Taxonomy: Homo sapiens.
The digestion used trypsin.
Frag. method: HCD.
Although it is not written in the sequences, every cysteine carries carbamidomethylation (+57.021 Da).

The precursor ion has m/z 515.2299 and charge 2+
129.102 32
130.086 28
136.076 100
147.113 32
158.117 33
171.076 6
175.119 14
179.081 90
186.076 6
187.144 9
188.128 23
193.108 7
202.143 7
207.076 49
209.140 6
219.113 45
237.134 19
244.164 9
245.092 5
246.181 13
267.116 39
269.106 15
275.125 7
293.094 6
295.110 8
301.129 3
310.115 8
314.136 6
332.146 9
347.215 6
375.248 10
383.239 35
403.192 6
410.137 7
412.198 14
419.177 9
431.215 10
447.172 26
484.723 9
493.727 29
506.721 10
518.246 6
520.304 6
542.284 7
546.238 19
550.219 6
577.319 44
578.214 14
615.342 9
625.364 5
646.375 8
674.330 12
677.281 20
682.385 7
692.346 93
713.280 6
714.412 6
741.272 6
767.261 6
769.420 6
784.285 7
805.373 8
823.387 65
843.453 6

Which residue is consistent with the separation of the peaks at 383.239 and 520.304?
The interval measures 137.065 and matches histidine (H), residue mass 137.059.

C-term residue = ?
The residue is lysine (K).

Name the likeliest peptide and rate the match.
#1 (carb)-YMDGHHVK | 99%

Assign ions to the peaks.
  129.102 y1-H2O
  130.086 y1-NH3
  136.076 immonium Y
  147.113 y1
  179.081 a1
  207.076 b1
  209.140 HV-CO internal
  237.134 HV internal
  246.181 y2
  275.125 HH internal
  310.115 DGH internal
  332.146 GHH internal
  383.239 y3
  403.192 y7-H2O(2+)
  412.198 y7(2+)
  431.215 GHHV internal
  447.172 DGHH internal
  506.721 p-NH3(2+)
  520.304 y4
  577.319 y5
  674.330 y6-H2O
  692.346 y6
  784.285 b6
  805.373 y7-H2O
  823.387 y7

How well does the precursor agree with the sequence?
The theoretical m/z is 515.2322, which gives an error of -4.4 ppm.

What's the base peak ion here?
The m/z 136.076 peak is immonium Y, meaning the immonium ion of tyrosine.

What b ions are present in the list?
b1 and b6.

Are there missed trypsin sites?
None were missed.